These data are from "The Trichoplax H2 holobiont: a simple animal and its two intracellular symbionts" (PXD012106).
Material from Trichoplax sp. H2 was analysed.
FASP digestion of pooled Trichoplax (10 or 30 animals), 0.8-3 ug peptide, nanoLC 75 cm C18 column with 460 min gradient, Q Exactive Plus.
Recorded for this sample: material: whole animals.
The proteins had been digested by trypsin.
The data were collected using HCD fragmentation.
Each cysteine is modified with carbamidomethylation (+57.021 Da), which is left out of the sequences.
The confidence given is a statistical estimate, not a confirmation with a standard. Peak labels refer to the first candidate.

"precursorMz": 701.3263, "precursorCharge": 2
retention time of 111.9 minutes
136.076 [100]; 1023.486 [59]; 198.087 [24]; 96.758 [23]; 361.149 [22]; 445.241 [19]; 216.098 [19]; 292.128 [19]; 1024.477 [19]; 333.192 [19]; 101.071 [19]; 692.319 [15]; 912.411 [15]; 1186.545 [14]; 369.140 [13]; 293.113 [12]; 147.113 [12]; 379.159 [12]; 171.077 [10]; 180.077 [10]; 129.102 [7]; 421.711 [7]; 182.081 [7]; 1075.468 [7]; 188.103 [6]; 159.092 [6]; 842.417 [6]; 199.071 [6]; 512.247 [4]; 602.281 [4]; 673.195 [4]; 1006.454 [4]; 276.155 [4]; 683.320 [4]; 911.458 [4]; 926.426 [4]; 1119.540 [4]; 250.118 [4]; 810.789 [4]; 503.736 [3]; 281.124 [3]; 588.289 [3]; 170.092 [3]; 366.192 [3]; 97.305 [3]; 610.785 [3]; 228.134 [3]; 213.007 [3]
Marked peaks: 182.081 (y1 +Y); 926.426 (y7); 1023.486 (y8 +P); 512.247 (y8^2); 1186.545 (y9 +Y); 216.098 (b2 +QS); 379.159 (b3 +Y); 610.785 (b10^2); 292.128 (y2-H2O); 293.113 (y2-NH3); 1006.454 (y8-NH3); 503.736 (y8-NH3^2); 198.087 (b2-H2O); 199.071 (b2-NH3); 361.149 (b3-H2O); 912.411 (b8-NH3); 1075.468 (b9-NH3); 101.071 (a1); 188.103 (a2); 692.319 (precursor-H2O^2); 136.076 (imm. Y)
Likeliest peptide: QSYPARPEYQY
Confidence: fairly confident
Other contenders: none in contention
Modifications: none
Formula: C64H88N16O20
Matched intensity: 65%
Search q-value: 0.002